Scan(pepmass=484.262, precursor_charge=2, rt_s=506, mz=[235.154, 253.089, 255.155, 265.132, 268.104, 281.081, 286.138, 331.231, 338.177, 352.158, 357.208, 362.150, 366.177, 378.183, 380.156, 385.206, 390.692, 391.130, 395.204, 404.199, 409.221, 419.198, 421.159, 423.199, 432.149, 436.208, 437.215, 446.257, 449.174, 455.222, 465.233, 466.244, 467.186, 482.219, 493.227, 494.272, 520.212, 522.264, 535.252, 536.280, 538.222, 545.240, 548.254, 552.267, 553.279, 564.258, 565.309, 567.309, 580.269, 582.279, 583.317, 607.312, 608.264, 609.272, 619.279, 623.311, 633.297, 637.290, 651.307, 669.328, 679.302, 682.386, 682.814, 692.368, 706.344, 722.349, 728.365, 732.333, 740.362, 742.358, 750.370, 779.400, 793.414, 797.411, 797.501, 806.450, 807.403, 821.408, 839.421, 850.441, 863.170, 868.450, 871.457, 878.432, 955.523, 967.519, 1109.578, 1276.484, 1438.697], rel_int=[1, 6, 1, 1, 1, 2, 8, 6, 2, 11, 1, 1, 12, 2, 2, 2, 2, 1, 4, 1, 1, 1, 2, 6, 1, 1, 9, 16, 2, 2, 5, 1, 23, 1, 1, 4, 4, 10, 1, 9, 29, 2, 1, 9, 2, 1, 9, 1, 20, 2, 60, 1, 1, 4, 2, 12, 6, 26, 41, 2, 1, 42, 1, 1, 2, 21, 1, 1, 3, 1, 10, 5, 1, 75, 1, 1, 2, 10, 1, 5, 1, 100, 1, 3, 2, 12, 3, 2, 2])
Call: VADVHDIAK (0.99)
Molecular formula: C42H70N12O14
Calculated monoisotopic mass: 966.5134 Da
Intensity explained: 65%
Backbone bonds with an ion: 8 of 8
Neutral mass: 966.509 Da
Peptide ends: one end was not made by the enzyme
Order not fixed by the main ion series: none
Fragment matches:
331.231 y3
446.257 y4
583.317 y5
682.386 y6
797.411 y7
868.450 y8
286.138 b3
385.206 b4
522.264 b5
637.290 b6
750.370 b7
821.408 b8
565.309 y5-H2O
779.400 y7-H2O
390.692 y7-NH3(2+)
850.441 y8-H2O
619.279 b6-H2O
357.208 a4
494.272 a5
793.414 a8
967.519 parent
352.158 internal-DVH
366.177 internal-HDI
423.199 internal-ADVH
437.215 internal-HDIA
467.186 internal-DVHD

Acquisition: Protease used: trypsin. What were the spectra measured on? timsTOF Pro.